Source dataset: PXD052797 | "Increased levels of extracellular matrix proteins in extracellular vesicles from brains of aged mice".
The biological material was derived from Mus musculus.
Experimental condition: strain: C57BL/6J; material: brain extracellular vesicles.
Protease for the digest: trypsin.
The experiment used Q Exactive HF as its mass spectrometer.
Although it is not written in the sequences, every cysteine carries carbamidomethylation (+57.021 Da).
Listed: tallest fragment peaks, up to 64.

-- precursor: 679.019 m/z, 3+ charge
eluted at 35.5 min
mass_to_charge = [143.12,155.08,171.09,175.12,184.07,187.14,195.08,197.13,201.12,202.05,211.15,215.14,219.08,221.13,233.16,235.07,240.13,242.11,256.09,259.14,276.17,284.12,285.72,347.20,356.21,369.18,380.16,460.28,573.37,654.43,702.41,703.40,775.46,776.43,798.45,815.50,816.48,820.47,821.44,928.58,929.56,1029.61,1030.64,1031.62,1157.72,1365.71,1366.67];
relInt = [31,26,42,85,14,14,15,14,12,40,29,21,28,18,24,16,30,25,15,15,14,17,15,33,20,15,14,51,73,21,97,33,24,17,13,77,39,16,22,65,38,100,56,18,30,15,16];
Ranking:
- AM(+15.99)EGAGTDEKTLIEILATR, probability 99%
Modified residues: oxidation on M2
Theoretical neutral mass: 2034.0303 Da
Intensity explained: 49%
Precursor neutral mass: 2034.035 Da
Residues the ladder does not order: A1-M2, E3-E9
Assigned peaks:
- 175.12: y1
- 276.17: y2
- 347.20: y3
- 460.28: y4
- 573.37: y5
- 702.41: y6
- 815.50: y7
- 928.58: y8
- 1029.61: y9
- 1157.72: y10
- 219.08: b2
- 259.14: y2-NH3
- 155.08: b2-CH4SO
- 284.12: b3-CH4SO